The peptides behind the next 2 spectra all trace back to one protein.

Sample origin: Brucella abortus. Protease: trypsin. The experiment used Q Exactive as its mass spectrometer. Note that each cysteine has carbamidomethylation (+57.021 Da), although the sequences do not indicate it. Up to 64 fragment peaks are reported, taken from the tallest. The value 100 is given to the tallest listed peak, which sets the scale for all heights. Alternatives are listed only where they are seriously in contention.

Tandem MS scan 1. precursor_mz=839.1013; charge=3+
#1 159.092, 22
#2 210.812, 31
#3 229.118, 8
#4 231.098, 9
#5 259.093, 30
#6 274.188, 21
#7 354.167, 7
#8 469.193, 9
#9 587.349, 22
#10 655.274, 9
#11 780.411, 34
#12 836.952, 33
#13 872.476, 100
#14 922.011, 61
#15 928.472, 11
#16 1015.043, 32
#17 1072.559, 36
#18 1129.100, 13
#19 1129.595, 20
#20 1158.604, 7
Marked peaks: 274.188 [y(2)]; 587.349 [y(5)]; 928.472 [y(8)]; 780.411 [y(13)(2+)]; 836.952 [y(14)(2+)]; 872.476 [y(15)(2+)]; 922.011 [y(16)(2+)]; 1015.043 [y(17)(2+)]; 1072.559 [y(18)(2+)]; 1129.100 [y(19)(2+)]; 259.093 [b(2)]; 354.167 [b(3)-H2O]; 469.193 [b(4)-H2O]; 655.274 [b(5)-H2O]; 231.098 [a(2)]; 229.118 [int. ID]; 159.092 [W immonium]; 1129.595 [y(19)(2+)+i]
ID: EEIDWVALSFIQRPEDLAEVR
Confidence: 0.99

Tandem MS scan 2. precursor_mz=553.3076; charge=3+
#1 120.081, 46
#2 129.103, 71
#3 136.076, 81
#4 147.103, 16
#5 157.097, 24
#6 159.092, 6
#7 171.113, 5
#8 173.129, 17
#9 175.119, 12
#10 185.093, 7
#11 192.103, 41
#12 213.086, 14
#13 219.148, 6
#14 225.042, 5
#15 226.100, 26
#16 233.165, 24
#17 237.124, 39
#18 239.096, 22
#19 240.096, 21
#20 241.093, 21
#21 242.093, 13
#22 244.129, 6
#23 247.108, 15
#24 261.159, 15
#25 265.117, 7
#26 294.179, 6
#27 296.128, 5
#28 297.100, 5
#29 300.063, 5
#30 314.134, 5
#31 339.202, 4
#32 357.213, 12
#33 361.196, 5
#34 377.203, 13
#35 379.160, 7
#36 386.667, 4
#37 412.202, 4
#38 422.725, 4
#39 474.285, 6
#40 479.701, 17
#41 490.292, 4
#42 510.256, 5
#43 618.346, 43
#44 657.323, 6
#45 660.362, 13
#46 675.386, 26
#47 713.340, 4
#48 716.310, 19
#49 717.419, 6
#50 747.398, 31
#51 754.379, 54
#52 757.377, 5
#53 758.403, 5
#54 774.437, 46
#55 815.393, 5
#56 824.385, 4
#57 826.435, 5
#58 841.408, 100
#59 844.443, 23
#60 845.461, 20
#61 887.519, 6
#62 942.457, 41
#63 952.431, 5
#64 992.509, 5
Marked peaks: 377.203 [y(3)]; 490.292 [y(4)]; 618.346 [y(6)]; 717.419 [y(7)]; 774.437 [y(8)]; 887.519 [y(9)]; 157.097 [b(2)]; 244.129 [b(3)]; 357.213 [b(4)]; 339.202 [b(4)-H2O]; 129.103 [a(2)]; 314.134 [int. PDT]
ID: GVSLPDTTLGVGALTEK
Confidence: 0.99

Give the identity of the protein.
Pyruvate kinase (pyk, Q57BD3).

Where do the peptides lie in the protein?
GVSLPDTTLGVGALTEK (158-174), EEIDWVALSFIQRPEDLAEVR (185-205).

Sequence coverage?
38 of 478 residues covered (8%).